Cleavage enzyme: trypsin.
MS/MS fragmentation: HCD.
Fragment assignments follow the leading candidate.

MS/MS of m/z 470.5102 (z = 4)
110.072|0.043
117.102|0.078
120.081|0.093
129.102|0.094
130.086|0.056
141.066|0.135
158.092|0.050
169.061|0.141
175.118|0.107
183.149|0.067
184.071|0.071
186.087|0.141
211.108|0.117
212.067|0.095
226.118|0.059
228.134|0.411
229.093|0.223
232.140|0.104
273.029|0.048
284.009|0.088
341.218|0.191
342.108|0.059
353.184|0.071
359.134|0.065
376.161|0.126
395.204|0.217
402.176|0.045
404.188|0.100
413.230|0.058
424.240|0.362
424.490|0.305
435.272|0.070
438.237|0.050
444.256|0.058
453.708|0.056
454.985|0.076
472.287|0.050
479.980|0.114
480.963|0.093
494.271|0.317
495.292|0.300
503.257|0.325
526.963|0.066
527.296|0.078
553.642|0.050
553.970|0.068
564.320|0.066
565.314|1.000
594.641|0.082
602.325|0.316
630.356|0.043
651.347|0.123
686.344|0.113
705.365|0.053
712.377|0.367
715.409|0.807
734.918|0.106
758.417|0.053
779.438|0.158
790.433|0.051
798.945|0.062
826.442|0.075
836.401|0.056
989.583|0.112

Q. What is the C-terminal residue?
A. It is arginine (R).

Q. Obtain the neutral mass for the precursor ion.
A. Neutral mass: 1878.012 Da; formula: (m/z − 1.00728) × 4.

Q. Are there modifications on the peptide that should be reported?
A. None.

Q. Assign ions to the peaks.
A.
175.118,y1
435.272,y3
564.320,y4
651.347,y5
779.438,y6
989.583,y8
495.292,y8++
734.918,y12++
798.945,y13++
565.314,y14+++
424.240,y14++++
186.087,b2
790.433,y13-NH3++
169.061,b2-NH3
158.092,a2
705.365,internal PQDKVH
110.072,immonium H
120.081,immonium F
424.490,y14++++ isotope

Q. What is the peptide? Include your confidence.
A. ANPQDKVHPIKSEFIR
Reliability: 99%